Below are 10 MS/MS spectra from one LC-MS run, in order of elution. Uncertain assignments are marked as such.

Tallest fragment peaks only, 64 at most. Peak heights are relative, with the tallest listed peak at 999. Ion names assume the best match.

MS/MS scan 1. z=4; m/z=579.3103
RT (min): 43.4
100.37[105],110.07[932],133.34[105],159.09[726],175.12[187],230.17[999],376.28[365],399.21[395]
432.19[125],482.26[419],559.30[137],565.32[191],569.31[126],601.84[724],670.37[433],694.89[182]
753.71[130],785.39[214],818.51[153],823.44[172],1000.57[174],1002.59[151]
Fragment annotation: y(1) +R = 175.12 | y(3) +HS = 399.21 | y(5) +GI = 569.31 | y(6) +T = 670.37 | y(7) +D = 785.39 | b(3) +[TMT6plex]-FST = 565.32 | b(7)++ = 482.26 | b(9)++ +PG = 559.30 | Imm-H = 110.07 | Imm-W = 159.09 | intact tag = 230.17
Ranking:
  [TMT6plex]-FSTGANRPGIWIDTGIHSR: 0.55
  [TMT6plex]-FSTGANRPGIWIDTGLHSR: 0.35

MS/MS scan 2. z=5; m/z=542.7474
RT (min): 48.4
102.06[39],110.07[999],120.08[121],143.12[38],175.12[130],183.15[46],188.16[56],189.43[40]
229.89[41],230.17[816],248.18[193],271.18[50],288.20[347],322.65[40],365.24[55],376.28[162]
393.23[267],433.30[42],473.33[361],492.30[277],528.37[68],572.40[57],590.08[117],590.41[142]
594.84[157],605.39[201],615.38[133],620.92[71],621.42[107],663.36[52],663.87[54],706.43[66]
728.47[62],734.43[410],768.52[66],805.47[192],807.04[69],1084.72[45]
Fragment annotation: y(1) +K[TMT6plex] = 376.28 | y(2) +P = 473.33 | y(6)++ = 572.40 | y(7)++ +P = 620.92 | y(10)+++ +GLK[TMT6plex] = 590.08 | b(1) +[TMT6plex]-Y = 393.23 | b(2) +V = 492.30 | b(3) +L = 605.39 | b(4) +E = 734.43 | b(5) +A = 805.47 | a(1) = 365.24 | a(4) = 706.43 | internal GLK[TMT6plex] = 528.37 | internal PISLK[TMT6plex] = 768.52 | Imm-E = 102.06 | Imm-H = 110.07 | intact tag = 230.17 | y(10)+++ isotope = 590.41 | y(7)++ isotope = 621.42
Ranking:
  [TMT6plex]-YVLEAHGLK[TMT6plex]PISLK[TMT6plex]PK[TMT6plex]: 0.99

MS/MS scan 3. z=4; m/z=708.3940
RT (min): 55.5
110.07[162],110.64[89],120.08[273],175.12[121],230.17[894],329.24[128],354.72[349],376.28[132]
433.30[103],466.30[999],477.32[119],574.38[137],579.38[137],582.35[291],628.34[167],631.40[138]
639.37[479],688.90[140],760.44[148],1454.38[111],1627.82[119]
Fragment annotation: y(1) +K[TMT6plex] = 376.28 | y(2) +T = 477.32 | y(3) +P = 574.38 | y(4) +G = 631.40 | y(5) +E = 760.44 | b(1) +[TMT6plex]-V = 329.24 | b(2) +H = 466.30 | b(3) +I = 579.38 | b(4)++ +E = 354.72 | Imm-H = 110.07 | Imm-F = 120.08 | intact tag = 230.17
Ranking:
  [TMT6plex]-VHIEFTEGEDK[TMT6plex]ITLEGPTK[TMT6plex]: 0.99

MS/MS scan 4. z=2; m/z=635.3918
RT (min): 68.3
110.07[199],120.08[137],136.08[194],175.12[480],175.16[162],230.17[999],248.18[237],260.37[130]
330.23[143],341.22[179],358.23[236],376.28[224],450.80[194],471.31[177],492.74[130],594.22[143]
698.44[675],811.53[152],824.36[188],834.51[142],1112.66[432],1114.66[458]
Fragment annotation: y(1) +R = 175.12 | b(1) +[TMT6plex]-Q = 358.23 | b(2) +L = 471.31 | b(4) +LN = 698.44 | b(5) +L = 811.53 | a(1) = 330.23 | internal LLN = 341.22 | intact tag = 230.17
Ranking:
  [TMT6plex]-QLLNLLGNR: 0.99

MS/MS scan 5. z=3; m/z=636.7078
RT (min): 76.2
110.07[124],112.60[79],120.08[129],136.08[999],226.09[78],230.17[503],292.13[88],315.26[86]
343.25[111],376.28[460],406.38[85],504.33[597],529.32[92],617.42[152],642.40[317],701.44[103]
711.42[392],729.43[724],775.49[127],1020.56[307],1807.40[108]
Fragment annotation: y(1) +K[TMT6plex] = 376.28 | y(2) +Q = 504.33 | y(3) +L = 617.42 | y(5) +SA = 775.49 | b(1) +[TMT6plex]-I = 343.25 | b(3) +EG = 529.32 | b(4) +L = 642.40 | b(5) +S = 729.43 | b(7) +YQ = 1020.56 | b(5)-H2O = 711.42 | a(1) = 315.26 | a(5) = 701.44 | internal YQ = 292.13 | Imm-Y = 136.08 | intact tag = 230.17
Ranking:
  [TMT6plex]-IEGLSYQLSALQK[TMT6plex]: 0.99

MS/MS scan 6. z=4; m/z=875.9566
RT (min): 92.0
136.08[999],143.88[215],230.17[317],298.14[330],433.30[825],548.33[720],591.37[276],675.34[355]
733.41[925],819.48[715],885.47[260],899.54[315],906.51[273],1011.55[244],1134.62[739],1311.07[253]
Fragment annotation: y(2) +GK[TMT6plex] = 433.30 | y(3) +D = 548.33 | y(6) +GGA = 733.41 | b(3) +[TMT6plex]-LFT = 591.37 | b(5) +LD = 819.48 | b(6) +S = 906.51 | b(8) +LD = 1134.62 | internal PEA = 298.14 | Imm-Y = 136.08 | intact tag = 230.17
Ranking:
  [TMT6plex]-LFTLDSLDYEPEAVAVHPGGGTVAVGGADGK[TMT6plex]: 0.60
  none of these: 0.40

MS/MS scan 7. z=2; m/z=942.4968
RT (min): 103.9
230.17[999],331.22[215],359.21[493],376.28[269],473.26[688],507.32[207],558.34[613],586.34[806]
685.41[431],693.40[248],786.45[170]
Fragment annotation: y(1) +K[TMT6plex] = 376.28 | y(2) +M = 507.32 | y(3) +W = 693.40 | b(1) +[TMT6plex]-E = 359.21 | b(2) +N = 473.26 | b(3) +L = 586.34 | b(4) +V = 685.41 | b(5) +T = 786.45 | a(1) = 331.22 | a(3) = 558.34 | intact tag = 230.17
Ranking:
  [TMT6plex]-ENLVTFEEWMK[TMT6plex]: 0.99

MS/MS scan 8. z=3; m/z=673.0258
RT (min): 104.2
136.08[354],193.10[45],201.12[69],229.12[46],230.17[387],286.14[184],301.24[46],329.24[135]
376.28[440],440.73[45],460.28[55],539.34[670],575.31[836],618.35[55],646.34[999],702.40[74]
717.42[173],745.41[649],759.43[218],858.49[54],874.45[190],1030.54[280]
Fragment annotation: y(1) +K[TMT6plex] = 376.28 | y(2) +Y = 539.34 | y(3) +Y = 702.40 | y(4) +G = 759.43 | y(5) +D = 874.45 | b(1) +[TMT6plex]-V = 329.24 | b(2) +M = 460.28 | b(3) +D = 575.31 | b(4) +A = 646.34 | b(5) +V = 745.41 | b(6) +I = 858.49 | b(8) +GD = 1030.54 | a(1) = 301.24 | a(4) = 618.35 | a(5) = 717.42 | internal DI-CO = 201.12 | internal DI = 229.12 | internal DAV = 286.14 | Imm-Y = 136.08 | intact tag = 230.17
Ranking:
  [TMT6plex]-VMDAVIGDIDGYYK[TMT6plex]: 0.99

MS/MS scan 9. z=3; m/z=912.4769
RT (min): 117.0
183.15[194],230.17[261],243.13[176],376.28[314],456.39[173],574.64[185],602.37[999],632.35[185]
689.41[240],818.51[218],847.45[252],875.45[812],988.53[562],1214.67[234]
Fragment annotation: y(1) +K[TMT6plex] = 376.28 | y(3) +PE = 602.37 | y(4) +S = 689.41 | y(8) = 1214.67 | b(4) = 632.35 | b(6) +GW = 875.45 | b(7) +L = 988.53 | a(6) = 847.45 | internal LE = 243.13 | intact tag = 230.17
Ranking:
  [TMT6plex]-ISSDGWLYLEQPLEWSPEK[TMT6plex]: 0.90

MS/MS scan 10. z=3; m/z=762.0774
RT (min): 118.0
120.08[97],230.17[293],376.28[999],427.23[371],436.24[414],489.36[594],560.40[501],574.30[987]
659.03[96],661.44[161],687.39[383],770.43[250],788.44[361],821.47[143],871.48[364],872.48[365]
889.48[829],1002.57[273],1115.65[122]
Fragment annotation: y(1) +K[TMT6plex] = 376.28 | y(2) +I = 489.36 | y(3) +A = 560.40 | y(4) +T = 661.44 | y(5) +C[Carbamidomethyl] = 821.47 | b(4) = 574.30 | b(5) +L = 687.39 | b(6) +T = 788.44 | b(7) +T = 889.48 | b(8) +L = 1002.57 | b(9) +L = 1115.65 | b(6)-H2O = 770.43 | b(7)-H2O = 871.48 | intact tag = 230.17 | b(7)-H2O isotope = 872.48
Ranking:
  [TMT6plex]-GTGELTTLLNSM[Oxidation]C[Carbamidomethyl]TAIK[TMT6plex]: 0.99

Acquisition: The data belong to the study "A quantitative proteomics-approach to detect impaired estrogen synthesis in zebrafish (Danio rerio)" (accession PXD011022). organism=Danio rerio. Sample conditions: material: liver; time: 21 days exposure. Enzyme used for proteolysis: trypsin. The data come from Q Exactive.